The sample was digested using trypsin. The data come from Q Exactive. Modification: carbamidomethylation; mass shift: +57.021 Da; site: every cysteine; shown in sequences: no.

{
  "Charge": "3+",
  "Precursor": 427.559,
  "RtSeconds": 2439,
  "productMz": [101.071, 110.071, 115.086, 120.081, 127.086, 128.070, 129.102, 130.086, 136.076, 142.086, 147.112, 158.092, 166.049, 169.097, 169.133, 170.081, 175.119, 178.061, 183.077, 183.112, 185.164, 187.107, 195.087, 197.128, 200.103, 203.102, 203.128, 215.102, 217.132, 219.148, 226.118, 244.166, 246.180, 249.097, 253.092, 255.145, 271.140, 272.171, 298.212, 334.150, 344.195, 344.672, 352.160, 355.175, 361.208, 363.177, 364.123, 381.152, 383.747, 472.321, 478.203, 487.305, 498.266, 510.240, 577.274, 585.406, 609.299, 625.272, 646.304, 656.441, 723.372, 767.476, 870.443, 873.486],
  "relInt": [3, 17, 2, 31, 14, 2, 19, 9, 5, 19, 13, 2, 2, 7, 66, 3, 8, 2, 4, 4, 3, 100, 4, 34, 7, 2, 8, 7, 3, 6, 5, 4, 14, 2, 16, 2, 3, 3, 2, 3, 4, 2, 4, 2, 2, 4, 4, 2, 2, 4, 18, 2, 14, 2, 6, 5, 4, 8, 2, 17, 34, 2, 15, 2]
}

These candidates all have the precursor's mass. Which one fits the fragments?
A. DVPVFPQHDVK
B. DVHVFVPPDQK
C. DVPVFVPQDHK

It's A: DVPVFPQHDVK.

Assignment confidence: near certain
Fragment ions:
- immonium Q, 101.071
- immonium H, 110.071
- immonium F, 120.081
- y1-H2O, 129.102
- y1-NH3, 130.086
- y1, 147.112
- internal VP-CO, 169.133
- a2, 187.107
- internal VP, 197.128
- b2, 215.102
- internal PQ, 226.118
- y2, 246.180
- internal HD, 253.092
- internal PVF, 344.195
- internal HDV, 352.160
- y3, 361.208
- internal PQH, 363.177
- internal QHD, 381.152
- internal PQHD, 478.203
- y4, 498.266
- internal PQHDV, 577.274
- y5-NH3, 609.299
- y6, 723.372
- y7, 870.443
Likely interfering peptide: AQAILLAR (2+), giving y1 175.119, b2 200.103, b3 271.140, y4 472.321, y5 585.406, y6 656.441